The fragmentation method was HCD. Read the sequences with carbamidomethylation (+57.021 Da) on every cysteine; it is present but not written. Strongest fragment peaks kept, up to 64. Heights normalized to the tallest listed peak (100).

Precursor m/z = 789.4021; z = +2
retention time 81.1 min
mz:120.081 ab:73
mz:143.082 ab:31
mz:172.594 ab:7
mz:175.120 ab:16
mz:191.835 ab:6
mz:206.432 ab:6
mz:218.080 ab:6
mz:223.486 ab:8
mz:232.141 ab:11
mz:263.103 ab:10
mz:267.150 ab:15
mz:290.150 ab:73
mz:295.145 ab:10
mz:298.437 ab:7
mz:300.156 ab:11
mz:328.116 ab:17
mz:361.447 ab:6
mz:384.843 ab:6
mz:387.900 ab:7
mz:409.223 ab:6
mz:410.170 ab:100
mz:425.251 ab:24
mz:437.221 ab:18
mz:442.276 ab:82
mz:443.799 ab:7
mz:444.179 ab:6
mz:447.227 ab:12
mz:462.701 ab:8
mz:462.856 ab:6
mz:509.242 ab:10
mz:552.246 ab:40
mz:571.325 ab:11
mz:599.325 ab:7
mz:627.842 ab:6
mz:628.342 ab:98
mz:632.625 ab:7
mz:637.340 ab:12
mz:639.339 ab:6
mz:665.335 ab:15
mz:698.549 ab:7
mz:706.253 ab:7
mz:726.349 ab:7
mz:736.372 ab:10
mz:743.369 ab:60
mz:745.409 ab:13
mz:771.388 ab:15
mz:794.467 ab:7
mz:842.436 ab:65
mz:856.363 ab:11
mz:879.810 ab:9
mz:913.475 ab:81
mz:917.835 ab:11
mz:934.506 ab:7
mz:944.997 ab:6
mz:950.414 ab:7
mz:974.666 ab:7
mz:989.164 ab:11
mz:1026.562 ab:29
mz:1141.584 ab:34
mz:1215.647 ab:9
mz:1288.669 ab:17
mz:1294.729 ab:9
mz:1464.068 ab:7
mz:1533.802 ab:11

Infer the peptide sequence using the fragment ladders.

The precursor's neutral mass is 1576.790 Da, given m/z 789.4021 and charge 2+.

y fragments, read from the C-terminus, starting with one water and one proton (19.018):
y1 175.120: +156.102 = R
y2 232.141: +57.021 = G
y4 442.276: +210.135 = a mass that would fit L/I + P
y5 571.325: +129.049 = E
y6 628.342: +57.017 = G
y7 743.369: +115.027 = D
y8 842.436: +99.067 = V
y9 913.475: +71.039 = A
y10 1026.562: +113.087 = L/I
y11 1141.584: +115.022 = D
y12 1288.669: +147.085 = F
The last y ion falls 289.13 short of MH+, which corresponds to an unread stretch

b ladder, starting at 1.007 for a proton, read from the N-terminus:
b? 143.082: +142.075 = maybe A + A
b? 290.150: +147.068 = F
b? 437.221: +147.071 = F
b? 552.246: +115.025 = D
b? 665.335: +113.089 = L/I
b? 736.372: +71.037 = A

The steps fix {142.075}FFDLAVDGE{210.135}GR, where a mass stands for residues that they leave open. L is written for L/I.

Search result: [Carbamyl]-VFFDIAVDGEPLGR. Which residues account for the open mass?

Gap 142.075 -> [Carbamyl]-V (142.074)
Gap 210.135 -> PL (210.137)
Its calculated mass is 1576.789 Da, and the precursor gives 1576.790.

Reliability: confident, 99%
Peak assignments: y1 +R at 175.120; y2 +G at 232.141; y4 +PL at 442.276; y5 +E at 571.325; y6 +G at 628.342; y7 +D at 743.369; y8 +V at 842.436; y9 +A at 913.475; y10 +I at 1026.562; y11 +D at 1141.584; y12 +F at 1288.669; b1 +[Carbamyl]-V at 143.082; b2 +F at 290.150; b3 +F at 437.221; b4 +D at 552.246; b5 +I at 665.335; b6 +A at 736.372; y4-NH3 at 425.251; y7-NH3 at 726.349; a3 at 409.223; a5 at 637.340; internal-FD at 263.103; internal-FF-CO at 267.150; internal-FF at 295.145; internal-DIA at 300.156; internal-FFD at 410.170; internal-FDIA at 447.227; Imm-F at 120.081